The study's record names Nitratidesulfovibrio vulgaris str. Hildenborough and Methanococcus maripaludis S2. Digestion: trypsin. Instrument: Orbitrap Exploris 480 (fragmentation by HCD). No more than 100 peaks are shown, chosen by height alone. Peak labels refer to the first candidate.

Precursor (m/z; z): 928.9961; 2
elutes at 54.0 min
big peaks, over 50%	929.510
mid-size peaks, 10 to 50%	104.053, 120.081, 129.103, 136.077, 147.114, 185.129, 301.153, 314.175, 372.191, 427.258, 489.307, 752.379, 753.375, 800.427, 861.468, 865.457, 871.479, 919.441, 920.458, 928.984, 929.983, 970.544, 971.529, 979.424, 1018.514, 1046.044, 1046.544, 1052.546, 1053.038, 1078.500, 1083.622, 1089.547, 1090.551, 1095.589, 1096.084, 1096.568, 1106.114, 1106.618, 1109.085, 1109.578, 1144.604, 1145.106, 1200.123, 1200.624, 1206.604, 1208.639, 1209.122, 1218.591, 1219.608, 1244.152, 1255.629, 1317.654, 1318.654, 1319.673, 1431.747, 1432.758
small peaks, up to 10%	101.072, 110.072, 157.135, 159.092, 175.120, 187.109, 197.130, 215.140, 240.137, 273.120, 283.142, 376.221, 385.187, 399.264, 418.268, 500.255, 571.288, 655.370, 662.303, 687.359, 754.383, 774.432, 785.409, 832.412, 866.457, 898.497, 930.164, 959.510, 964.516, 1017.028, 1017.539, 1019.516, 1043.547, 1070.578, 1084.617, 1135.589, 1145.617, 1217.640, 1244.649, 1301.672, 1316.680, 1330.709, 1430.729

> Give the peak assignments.
y1: 147.114
y6: 662.303
y8: 832.412
y9: 919.441
y10: 1018.514
y11: 1089.547
y12: 1218.591
y13: 1317.654
b2: 185.129
b3: 314.175
b4: 427.258
y1-H2O: 129.103
y2-NH3: 187.109
a2: 157.135
a4: 399.264
y10 13C: 1019.516
y11 13C: 1090.551
y13 13C: 1318.654

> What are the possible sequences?
LAEIIVEAVSAVVDDEGK, probability 0.90

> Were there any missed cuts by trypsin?
None present.

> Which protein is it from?
Thermosome subunit (H0S71_04300, A0A7J9S155, Methanococcus maripaludis), residues 170 to 187 (not unique: other genes encoding it, 1).

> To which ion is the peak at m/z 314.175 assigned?
The annotation at m/z 314.175 is b3, which stands for the first 3 residues (LAE), charge 1+.

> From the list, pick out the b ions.
b2, b3 and b4.